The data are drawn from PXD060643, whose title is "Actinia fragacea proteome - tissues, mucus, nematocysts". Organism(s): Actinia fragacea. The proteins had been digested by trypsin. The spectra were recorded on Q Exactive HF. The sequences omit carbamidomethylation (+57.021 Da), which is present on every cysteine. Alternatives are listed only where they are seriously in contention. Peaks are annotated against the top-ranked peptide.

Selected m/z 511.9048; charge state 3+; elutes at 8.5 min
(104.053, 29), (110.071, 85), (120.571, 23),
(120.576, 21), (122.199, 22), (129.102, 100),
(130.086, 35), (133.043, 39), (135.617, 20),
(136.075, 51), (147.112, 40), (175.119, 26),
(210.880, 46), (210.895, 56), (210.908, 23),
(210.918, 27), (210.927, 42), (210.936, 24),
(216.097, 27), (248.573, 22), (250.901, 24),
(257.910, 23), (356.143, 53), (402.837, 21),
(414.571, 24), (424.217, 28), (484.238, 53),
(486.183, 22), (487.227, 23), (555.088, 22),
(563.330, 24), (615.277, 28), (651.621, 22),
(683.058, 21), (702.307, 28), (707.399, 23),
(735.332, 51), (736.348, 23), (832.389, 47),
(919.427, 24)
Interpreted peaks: {"147.11": "y1 +K", "424.22": "y3 +NY", "735.33": "y6 +SSH", "832.39": "y7 +P", "919.43": "y8 +S", "484.24": "b4", "615.28": "b5 +M", "702.31": "b6 +S", "129.10": "y1-H2O", "130.09": "y1-NH3", "356.14": "int PEE", "104.05": "immonium M", "110.07": "immonium H", "136.08": "immonium Y"}
Peptide: KPEEMSPSSHNYK
Est. probability: 0.99
Mods: none
Explained intensity: 49%
Backbone bonds with an ion: 6 of 12
Protein match: Cysteine--tRNA ligase, cytoplasmic (LOC116294167, A0A6P8HY84)
Residues: 497-509